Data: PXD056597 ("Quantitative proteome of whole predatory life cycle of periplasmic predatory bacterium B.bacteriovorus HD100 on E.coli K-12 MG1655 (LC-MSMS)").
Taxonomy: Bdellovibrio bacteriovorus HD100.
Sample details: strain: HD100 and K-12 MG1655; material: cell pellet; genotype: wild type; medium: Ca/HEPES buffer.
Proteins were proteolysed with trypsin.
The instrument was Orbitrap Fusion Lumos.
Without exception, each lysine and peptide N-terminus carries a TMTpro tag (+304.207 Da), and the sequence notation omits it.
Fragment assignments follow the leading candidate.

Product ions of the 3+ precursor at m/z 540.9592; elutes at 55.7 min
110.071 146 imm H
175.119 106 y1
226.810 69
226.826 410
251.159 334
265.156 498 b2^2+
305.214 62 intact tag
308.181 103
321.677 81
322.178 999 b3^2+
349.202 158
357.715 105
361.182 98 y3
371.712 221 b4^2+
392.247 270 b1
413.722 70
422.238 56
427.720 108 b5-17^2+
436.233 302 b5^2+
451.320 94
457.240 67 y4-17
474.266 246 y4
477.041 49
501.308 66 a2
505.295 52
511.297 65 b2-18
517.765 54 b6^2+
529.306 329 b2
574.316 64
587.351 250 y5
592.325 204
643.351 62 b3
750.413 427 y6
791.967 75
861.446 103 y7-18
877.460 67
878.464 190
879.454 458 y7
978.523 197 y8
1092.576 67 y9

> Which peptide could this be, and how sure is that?
SHNVEYLLGER [0.99]